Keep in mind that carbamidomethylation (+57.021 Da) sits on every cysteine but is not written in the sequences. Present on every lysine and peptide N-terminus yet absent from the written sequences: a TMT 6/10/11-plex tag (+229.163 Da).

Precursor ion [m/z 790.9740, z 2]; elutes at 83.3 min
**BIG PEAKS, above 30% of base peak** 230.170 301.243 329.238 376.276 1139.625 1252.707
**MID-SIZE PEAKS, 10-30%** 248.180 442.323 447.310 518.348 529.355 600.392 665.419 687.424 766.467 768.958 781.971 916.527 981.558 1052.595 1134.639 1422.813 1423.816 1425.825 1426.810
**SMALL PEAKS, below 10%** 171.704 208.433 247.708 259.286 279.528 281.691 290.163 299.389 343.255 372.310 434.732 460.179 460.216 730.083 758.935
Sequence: VISASQTFAAK 0.99
Modifications: only the fixed ones; Chemical formula: C66[13C]8H123N15[15N]2O20; Calculated monoisotopic mass: 1579.9339 Da; Bond coverage: 10 of 10; Species: Felis catus; Neutral mass: 1579.933 Da; Order taken from the database: none
Peaks accounted for: 376.276: y1, 447.310: y2, 518.348: y3, 665.419: y4, 766.467: y5, 981.558: y7, 1052.595: y8, 1139.625: y9, 1252.707: y10, 329.238: b1, 442.323: b2, 529.355: b3, 600.392: b4, 687.424: b5, 916.527: b7, 1134.639: b9, 301.243: a1, 781.971: prec-H2O²⁺, 230.170: whole tag

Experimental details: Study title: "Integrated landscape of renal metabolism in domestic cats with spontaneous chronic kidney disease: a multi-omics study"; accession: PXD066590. The sample comes from Felis catus. Experimental condition: material: kidney cortex. Enzyme used for proteolysis: trypsin. Spectra were acquired on Orbitrap Fusion Lumos.